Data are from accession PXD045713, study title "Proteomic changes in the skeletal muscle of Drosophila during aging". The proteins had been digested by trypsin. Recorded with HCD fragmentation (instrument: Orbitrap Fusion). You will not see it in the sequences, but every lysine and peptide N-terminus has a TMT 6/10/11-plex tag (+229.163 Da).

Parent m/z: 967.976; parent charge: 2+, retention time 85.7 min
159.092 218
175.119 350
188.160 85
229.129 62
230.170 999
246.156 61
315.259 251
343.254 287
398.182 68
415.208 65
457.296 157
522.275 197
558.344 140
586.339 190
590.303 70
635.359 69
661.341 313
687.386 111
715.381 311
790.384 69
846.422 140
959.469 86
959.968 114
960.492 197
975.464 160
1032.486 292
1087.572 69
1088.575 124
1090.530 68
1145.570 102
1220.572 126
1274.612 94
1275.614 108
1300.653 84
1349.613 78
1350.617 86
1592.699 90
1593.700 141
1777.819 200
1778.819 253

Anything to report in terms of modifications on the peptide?
No, none.

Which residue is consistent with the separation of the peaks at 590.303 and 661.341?
A difference of 71.038 is observed; it matches alanine (A), residue mass 71.037.

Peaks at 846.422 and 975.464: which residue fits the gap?
The spacing of 129.042 matches glutamate (E), whose residue mass is 129.043.

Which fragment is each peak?
175.119 y1
246.156 y2
590.303 y5
661.341 y6
790.384 y7
960.492 y9
1220.572 y11
1349.613 y12
1592.699 y14
343.254 b1
457.296 b2
586.339 b3
715.381 b4
846.422 b5
975.464 b6
1032.486 b7
1145.570 b8
1274.612 b9
229.129 y2-NH3
415.208 y3-NH3
315.259 a1
558.344 a3
687.386 a4
959.469 precursor-NH3^2
159.092 imm. W
230.170 cleaved tag
959.968 precursor-NH3^2 M+1
1275.614 b9 M+1
1350.617 y12 M+1
1593.700 y14 M+1

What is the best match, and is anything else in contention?
- LNEEMEGLEAGTWAR [99%]

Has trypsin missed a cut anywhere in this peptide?
Missed cleavages: none.

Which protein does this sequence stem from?
Gram-negative bacteria-binding protein 3 (GNBP3, Q9NHA8), residues 60 to 74; the same sequence is also encoded elsewhere (other genes: 1).

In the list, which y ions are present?
y1, y2, y5, y6, y7, y9, y11, y12 and y14.

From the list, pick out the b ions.
b1, b2, b3, b4, b5, b6, b7, b8 and b9.